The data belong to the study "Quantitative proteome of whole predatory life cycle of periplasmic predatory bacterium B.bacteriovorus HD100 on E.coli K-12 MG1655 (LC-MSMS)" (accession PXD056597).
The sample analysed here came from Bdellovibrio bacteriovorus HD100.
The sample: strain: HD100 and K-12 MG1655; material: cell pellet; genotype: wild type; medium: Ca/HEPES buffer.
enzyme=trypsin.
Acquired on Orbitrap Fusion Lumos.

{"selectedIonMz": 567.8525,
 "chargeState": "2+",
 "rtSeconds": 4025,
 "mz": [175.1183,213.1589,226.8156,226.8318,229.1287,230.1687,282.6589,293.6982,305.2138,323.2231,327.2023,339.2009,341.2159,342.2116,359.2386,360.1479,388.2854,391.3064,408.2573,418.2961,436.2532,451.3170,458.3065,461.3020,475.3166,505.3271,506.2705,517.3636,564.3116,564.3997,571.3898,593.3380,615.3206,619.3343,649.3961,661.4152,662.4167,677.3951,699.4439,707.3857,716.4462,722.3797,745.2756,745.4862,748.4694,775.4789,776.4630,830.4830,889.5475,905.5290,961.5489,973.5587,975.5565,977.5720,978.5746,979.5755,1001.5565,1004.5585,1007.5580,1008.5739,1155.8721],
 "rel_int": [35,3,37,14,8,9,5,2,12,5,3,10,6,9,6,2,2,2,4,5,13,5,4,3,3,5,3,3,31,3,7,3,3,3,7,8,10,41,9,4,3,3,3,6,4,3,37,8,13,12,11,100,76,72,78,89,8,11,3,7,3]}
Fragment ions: 175.1183 (y1 +R); 359.2386 (y3 +LA); 458.3065 (y4 +V); 571.3898 (y5 +L); 699.4439 (y6 +Q); 436.2532 (b1 +[TMTpro]-M); 564.3116 (b2 +Q); 677.3951 (b3 +L); 776.4630 (b4 +V); 889.5475 (b5 +L); 229.1287 (y2-NH3); 342.2116 (y3-NH3); 408.2573 (a1); 649.3961 (a3); 748.4694 (a4); 341.2159 (internal-QLV); 305.2138 (cleaved tag)
Potential peptides:
  [TMTpro]-MQLVLAR | almost certain
Modified residues: a TMTpro tag on the N-terminus
Calculated monoisotopic mass: 1133.6915 Da
Mass error: -1.0 ppm
Backbone bonds with an ion: 6 of 6
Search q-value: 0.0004
Taxon: Bdellovibrio bacteriovorus
Neutral mass: 1133.690 Da
Residues the ladder does not order: none